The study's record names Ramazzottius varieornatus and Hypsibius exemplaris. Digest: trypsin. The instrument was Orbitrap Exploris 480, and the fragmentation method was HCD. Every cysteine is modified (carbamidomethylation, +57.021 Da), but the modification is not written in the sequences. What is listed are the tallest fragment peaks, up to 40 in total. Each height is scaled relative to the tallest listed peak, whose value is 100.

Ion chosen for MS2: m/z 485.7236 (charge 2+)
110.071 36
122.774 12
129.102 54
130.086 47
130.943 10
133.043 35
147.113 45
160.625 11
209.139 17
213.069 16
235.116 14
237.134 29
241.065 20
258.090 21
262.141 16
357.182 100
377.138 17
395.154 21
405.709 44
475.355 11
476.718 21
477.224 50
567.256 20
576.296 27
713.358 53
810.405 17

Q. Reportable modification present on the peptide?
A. None to report.

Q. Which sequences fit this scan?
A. CPHVNTDK (very high)

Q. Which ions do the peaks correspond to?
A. 110.071 immonium H | 129.102 y1-H2O | 130.086 y1-NH3 | 133.043 a1 | 147.113 y1 | 209.139 int(HV-CO) | 237.134 int(HV) | 258.090 b2 | 262.141 y2 | 357.182 y6 2+ | 377.138 b3-H2O | 395.154 b3 | 405.709 y7 2+ | 476.718 parent-H2O 2+ | 477.224 y4 | 576.296 y5 | 713.358 y6 | 810.405 y7